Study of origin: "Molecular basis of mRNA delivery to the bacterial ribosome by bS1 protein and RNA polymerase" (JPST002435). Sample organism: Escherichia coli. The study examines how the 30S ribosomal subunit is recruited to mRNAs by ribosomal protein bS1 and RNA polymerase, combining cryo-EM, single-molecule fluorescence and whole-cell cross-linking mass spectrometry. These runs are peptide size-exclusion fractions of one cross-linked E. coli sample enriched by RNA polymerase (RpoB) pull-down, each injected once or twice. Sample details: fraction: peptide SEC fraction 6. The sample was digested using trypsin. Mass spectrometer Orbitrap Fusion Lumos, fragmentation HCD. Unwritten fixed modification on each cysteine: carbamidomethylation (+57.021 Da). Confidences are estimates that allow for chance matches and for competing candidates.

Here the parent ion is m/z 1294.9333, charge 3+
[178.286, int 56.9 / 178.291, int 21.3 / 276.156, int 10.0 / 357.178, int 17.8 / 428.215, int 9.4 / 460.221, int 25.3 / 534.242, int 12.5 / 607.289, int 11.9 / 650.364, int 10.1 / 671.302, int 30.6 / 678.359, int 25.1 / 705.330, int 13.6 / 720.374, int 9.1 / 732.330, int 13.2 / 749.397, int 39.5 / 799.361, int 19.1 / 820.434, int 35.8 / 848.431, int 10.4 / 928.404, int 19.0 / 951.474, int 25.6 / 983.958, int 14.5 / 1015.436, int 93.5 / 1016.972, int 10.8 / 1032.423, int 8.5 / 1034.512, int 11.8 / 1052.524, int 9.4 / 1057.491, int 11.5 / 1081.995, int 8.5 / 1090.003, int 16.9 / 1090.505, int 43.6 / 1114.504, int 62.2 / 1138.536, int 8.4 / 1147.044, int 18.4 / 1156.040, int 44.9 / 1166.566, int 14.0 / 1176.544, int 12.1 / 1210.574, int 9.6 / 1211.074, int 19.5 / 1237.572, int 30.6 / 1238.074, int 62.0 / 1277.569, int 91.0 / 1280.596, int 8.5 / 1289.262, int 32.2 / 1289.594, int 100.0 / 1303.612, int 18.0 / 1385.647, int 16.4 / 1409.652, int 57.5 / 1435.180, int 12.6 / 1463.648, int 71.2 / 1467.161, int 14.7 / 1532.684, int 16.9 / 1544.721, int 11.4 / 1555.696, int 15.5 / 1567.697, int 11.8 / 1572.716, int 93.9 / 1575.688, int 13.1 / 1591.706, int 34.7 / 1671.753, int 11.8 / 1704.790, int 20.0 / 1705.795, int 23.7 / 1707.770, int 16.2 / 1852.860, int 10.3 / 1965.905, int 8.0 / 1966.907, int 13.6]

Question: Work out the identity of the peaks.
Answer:
y2 +EK 276.156
y4 +EE 534.242
y5 +H 671.302
y6 +Q 799.361
y7 +E 928.404
y8 +S 1015.436
y9 +V 1114.504
y10 +Y 1277.569
y11 +W 1463.648
y11^2 732.330
y12 +Q 1591.706
y13 +L 1704.790
y15 +NF 1965.905
y18^2 +PTF 1156.040
y19^2 +Y 1237.572
y25^2 1567.697
y27^2 +HA 1671.753
b3 +INE 357.178
b6 +LAH 678.359
b7 +A 749.397
b8 +A 820.434
b9 +M 951.474
b10 +T 1052.524
b11 +N 1166.566
b13 +QD 1409.652
b13^2 705.330
b14 +Y 1572.716
b19^2 1090.003
b21^2 +LQ 1210.574
b22^2 +W 1303.612
y18-H2O^2 1147.044
b10-H2O 1034.512
b14-NH3 1555.696
a6 650.364
a14 1544.721
precursor-NH3^3 1289.262
internal NELA 428.215
internal PTFN 460.221
internal PTFNF 607.289
internal PTFNFL 720.374
b21^2 isotope 1211.074
y19^2 isotope 1238.074
precursor-NH3^3 isotope 1289.594
y13 isotope 1705.795
y15 isotope 1966.907

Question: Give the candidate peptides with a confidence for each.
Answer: INELAHAAMTNQDYPTFNFLQWYVSEQHEEEK
Certainty: 99%
Runners-up: n/a